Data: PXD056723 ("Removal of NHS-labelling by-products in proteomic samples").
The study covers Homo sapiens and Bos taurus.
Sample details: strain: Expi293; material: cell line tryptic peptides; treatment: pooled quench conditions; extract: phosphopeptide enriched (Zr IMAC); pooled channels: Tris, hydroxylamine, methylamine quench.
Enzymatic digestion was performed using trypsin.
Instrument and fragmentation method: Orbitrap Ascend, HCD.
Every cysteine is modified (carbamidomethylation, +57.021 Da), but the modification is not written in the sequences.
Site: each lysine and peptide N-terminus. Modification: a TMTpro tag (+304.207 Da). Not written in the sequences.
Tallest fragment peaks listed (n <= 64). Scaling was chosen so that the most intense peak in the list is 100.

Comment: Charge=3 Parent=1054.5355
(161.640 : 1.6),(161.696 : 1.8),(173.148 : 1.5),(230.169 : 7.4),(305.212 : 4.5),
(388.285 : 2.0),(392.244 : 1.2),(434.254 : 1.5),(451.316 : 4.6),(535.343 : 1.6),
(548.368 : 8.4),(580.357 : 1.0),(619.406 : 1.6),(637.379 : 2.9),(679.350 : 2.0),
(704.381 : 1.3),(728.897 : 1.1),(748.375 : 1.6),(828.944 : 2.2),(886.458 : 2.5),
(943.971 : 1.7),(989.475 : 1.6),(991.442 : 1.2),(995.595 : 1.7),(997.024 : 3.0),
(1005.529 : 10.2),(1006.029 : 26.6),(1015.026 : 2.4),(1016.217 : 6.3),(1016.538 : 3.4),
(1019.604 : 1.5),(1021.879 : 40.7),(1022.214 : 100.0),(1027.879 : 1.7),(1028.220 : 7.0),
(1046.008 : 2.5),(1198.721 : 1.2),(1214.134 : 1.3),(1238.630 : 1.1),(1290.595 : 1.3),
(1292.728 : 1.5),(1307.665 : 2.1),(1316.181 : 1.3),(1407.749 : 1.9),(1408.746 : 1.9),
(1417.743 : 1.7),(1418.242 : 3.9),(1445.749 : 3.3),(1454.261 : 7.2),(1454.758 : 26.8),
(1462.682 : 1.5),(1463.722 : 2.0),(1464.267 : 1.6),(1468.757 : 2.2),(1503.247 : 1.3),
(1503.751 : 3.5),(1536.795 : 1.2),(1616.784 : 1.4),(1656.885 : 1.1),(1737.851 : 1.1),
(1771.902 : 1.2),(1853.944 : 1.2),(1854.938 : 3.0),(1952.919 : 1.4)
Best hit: EKEIS(+79.97)DDEAEEEKGEK - very high
Modifications: phosphorylation on S5
Formula: C107[13C]28H222N23[15N]8O51P
Monoisotopic mass: 3160.6171 Da
Precursor error: -10.2 ppm
Intensity explained: 52%
Cleavages seen: 10 of 15
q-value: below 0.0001
Residues whose order the peaks leave open: K2-E3, I4-S5, E8-E11
Ions assigned:
mz,ion
305.212,whole tag
434.254,b1
451.316,y1
535.343,y4++
580.357,y2
637.379,y3
704.381,b7-H3PO4++
828.944,y9++
886.458,y10++
943.971,y11++
995.595,b3
1021.879,precursor-H3PO4+++
1022.214,precursor-H3PO4+++ 13C
1198.721,y5
1214.134,b13-H3PO4++
1292.728,b6-H3PO4
1407.749,b7-H3PO4
1408.746,b7-H3PO4 13C
1536.795,b8-H3PO4
1656.885,y9
1771.902,y10